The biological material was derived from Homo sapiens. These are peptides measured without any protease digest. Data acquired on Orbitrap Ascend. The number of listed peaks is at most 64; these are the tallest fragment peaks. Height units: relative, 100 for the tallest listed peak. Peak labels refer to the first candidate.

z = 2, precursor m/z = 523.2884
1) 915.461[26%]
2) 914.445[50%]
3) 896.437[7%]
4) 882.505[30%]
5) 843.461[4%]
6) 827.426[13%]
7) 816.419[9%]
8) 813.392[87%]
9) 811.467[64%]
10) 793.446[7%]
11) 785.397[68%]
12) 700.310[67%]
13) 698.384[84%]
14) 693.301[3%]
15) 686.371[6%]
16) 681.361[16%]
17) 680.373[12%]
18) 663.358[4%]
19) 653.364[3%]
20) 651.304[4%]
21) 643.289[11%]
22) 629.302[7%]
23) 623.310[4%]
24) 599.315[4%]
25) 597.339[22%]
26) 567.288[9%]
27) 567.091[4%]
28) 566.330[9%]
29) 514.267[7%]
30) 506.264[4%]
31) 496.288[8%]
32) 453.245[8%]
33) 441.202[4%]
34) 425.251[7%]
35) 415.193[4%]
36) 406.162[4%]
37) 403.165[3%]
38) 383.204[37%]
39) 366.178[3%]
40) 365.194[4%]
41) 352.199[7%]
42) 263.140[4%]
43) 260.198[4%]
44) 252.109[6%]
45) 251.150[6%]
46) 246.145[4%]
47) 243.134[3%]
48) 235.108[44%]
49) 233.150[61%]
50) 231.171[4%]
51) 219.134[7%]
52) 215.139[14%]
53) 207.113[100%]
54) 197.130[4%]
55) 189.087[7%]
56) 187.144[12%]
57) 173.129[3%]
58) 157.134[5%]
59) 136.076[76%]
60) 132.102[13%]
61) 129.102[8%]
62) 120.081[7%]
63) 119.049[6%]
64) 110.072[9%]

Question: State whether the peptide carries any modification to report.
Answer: None to report.

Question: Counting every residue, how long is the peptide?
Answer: Residue count: 9.

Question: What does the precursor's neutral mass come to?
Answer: Applying (m/z − 1.00728) × 2 yields 1044.562 Da.

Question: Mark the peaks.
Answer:
132.10	y1+ +L
246.15	y2+ +N
383.20	y3+ +H
496.29	y4+ +L
597.34	y5+ +T
698.38	y6+ +T
811.47	y7+ +I
882.51	y8+ +A
235.11	b2+ +YA
365.19	y3-H2O+
366.18	y3-NH3+
680.37	y6-H2O+
681.36	y6-NH3+
207.11	a2+
187.14	internal IT-CO
197.13	internal IT-H2O
215.14	internal IT
251.15	internal LH
252.11	internal HN
352.20	internal TLH
453.25	internal TTLH
110.07	imm. H
136.08	imm. Y

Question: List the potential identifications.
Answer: {"YAITTLHNL": "99%"}

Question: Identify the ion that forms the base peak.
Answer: The ion a2+ gives the peak at m/z 207.113; it corresponds to the first 2 residues (YA), charge 1+, minus CO.

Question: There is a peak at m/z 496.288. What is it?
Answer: The peak at m/z 496.288 comes from y4+, that is, the last 4 residues (LHNL), charge 1+.

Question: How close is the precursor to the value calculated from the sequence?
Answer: Calc. m/z 523.2875, error +1.8 ppm.

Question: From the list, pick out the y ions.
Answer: y1, y2, y3, y4, y5, y6, y7 and y8.